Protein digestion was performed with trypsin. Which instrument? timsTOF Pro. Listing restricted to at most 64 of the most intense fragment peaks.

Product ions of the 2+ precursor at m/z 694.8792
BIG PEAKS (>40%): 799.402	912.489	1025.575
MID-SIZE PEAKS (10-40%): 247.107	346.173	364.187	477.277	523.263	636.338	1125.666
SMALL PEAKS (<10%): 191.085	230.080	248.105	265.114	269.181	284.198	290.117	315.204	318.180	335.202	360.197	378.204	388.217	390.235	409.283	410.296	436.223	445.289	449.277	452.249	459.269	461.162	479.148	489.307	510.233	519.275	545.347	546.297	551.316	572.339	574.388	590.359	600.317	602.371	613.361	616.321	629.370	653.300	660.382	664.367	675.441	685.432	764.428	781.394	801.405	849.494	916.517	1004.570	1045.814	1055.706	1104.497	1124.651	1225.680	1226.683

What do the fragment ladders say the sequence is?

Charge 2+ and m/z 694.8792 put the neutral mass of the precursor at 1387.744 Da.

y ladder, read from the C-terminal end, beginning with water plus a proton (19.018):
y? 436.223: +417.205 = a gap, not read here
y? 523.263: +87.040 = S
y? 636.338: +113.075 = L/I
y? 799.402: +163.064 = Y
y? 912.489: +113.087 = L/I
y? 1025.575: +113.086 = L/I
y? 1124.651: +99.076 = V
y? 1225.680: +101.029 = T
Mass difference, last y ion to MH+: 163.07 = Y

b ladder, starting at 1.007 for a proton, read from the N-terminus:
b2 265.114: +264.107 = a gap (could be T + Y, in either order)
b3 364.187: +99.073 = V
b4 477.277: +113.090 = L/I
b5 590.359: +113.082 = L/I

Result: YTVLLYLS[417.205], incomplete where a mass is shown. I and L are not distinguished.

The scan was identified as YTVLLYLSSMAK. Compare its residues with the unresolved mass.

SMAK accounts for the 417.205 gap (calc. 417.205).
Whole peptide: calculated 1387.742 Da, measured 1387.744.

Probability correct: 99%
Ions assigned: 436.223 is y4 | 523.263 is y5 | 636.338 is y6 | 799.402 is y7 | 912.489 is y8 | 1025.575 is y9 | 1124.651 is y10 | 1225.680 is y11 | 265.114 is b2 | 364.187 is b3 | 477.277 is b4 | 590.359 is b5 | 781.394 is y7-H2O | 247.107 is b2-H2O | 346.173 is b3-H2O | 459.269 is b4-H2O | 572.339 is b5-H2O | 449.277 is a4 | 290.117 is internal-SMA | 489.307 is internal-VLLY | 1226.683 is y11+i